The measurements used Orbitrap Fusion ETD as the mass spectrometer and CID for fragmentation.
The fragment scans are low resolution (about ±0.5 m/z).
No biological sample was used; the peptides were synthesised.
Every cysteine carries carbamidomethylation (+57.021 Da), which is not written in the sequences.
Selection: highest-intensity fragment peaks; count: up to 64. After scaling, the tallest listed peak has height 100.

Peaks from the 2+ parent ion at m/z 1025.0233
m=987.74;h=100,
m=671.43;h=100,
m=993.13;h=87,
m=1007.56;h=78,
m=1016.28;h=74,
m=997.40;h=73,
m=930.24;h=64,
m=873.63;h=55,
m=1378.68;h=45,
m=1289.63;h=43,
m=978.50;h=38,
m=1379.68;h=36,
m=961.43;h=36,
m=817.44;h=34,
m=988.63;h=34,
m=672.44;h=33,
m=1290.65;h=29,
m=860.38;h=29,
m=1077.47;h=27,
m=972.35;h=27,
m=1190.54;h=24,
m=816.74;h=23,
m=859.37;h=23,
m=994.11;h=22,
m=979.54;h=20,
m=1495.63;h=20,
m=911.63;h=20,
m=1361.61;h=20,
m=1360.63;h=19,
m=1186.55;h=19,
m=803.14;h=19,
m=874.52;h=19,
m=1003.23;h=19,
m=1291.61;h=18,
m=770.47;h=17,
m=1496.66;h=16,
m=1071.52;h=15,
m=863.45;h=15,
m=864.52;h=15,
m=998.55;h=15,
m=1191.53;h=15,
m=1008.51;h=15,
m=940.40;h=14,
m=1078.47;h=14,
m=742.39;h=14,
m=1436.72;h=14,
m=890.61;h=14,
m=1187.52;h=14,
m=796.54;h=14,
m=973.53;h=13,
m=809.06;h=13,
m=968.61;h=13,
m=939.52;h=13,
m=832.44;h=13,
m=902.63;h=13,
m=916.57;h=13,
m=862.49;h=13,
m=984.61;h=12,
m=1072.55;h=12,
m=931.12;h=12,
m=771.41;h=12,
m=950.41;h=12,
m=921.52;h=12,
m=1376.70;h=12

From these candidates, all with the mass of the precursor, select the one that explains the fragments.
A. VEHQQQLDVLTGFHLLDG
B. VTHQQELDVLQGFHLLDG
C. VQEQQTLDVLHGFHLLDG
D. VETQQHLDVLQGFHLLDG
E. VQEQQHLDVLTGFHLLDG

VQEQQHLDVLTGFHLLDG, option E.

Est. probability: 99%
Ions assigned: 859.37 is y8, 863.45 is b7, 873.63 is b15^2+, 911.63 is y16^2+, 950.41 is a8, 961.43 is b8-NH3, 972.35 is y9, 973.53 is y9 iso1, 978.50 is b8, 979.54 is b8 iso1, 987.74 is b17^2+, 1016.28 is parent-H2O^2+, 1071.52 is y10, 1072.55 is y10 iso1, 1077.47 is b9, 1078.47 is b9 iso1, 1186.55 is y11, 1187.52 is y11 iso1, 1190.54 is b10, 1191.53 is b10 iso1, 1436.72 is y13, 1495.63 is b13, 1496.66 is b13 iso1